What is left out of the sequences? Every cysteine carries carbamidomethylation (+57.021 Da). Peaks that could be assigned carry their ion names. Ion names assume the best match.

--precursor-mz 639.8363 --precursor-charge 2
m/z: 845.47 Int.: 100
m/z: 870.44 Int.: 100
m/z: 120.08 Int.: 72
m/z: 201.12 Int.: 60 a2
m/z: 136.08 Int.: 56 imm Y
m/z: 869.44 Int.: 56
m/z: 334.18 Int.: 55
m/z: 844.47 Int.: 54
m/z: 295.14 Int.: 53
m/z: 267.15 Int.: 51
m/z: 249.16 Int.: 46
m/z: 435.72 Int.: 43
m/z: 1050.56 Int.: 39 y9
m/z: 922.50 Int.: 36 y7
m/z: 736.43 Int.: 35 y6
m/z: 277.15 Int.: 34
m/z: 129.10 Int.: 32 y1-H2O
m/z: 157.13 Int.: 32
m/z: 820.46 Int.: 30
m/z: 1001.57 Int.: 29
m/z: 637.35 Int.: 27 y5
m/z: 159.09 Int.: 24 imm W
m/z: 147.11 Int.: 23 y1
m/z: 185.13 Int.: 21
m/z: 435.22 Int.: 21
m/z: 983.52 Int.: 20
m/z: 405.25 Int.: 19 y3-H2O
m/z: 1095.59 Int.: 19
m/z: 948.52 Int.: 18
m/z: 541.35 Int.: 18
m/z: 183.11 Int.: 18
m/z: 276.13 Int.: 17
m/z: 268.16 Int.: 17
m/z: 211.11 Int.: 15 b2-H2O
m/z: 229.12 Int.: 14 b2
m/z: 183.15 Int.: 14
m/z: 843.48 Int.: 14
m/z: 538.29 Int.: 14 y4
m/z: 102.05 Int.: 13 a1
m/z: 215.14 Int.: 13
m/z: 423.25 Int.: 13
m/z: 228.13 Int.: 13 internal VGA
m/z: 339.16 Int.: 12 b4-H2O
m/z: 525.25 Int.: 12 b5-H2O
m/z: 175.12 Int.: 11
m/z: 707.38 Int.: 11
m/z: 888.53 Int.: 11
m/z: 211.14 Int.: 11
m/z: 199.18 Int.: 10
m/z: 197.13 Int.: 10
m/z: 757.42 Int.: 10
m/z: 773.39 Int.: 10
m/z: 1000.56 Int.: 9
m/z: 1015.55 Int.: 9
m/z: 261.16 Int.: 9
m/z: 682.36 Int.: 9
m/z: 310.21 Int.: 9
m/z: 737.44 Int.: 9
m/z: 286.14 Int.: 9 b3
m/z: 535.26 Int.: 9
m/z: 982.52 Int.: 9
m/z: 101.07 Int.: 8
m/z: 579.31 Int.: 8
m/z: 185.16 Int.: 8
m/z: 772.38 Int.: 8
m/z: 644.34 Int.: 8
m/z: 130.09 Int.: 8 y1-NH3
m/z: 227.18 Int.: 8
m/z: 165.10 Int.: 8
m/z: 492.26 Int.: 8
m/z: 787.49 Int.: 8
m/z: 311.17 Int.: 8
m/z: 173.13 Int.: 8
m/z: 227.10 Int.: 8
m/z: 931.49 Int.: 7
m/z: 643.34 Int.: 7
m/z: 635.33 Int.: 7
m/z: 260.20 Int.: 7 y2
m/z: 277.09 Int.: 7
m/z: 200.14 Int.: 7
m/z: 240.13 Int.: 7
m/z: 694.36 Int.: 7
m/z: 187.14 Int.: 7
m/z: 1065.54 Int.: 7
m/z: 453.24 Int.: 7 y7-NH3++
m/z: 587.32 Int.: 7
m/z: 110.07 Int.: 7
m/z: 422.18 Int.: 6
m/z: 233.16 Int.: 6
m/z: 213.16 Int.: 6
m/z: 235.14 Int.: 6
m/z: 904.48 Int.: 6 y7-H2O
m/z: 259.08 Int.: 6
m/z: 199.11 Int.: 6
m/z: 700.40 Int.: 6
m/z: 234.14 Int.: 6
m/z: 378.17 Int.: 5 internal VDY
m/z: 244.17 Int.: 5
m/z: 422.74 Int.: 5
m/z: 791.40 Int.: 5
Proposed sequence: EVGAWVVDYIK
Certainty: 90%
Theoretical neutral mass: 1277.6656 Da
Precursor error: -5.9 ppm
Explained intensity: 26%
Protein's organism: Bacteroides intestinalis
Order taken from the database: E1-V2, D8-Y9
Apparently also in the isolation window: FFLPEEEIPR [z=2] - y1 175.12; b2 295.14; y5 643.34; y6 772.38; y7 869.44; y8 982.52

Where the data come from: The digest was prepared with trypsin. Run on Orbitrap Exploris 480, fragmented with HCD.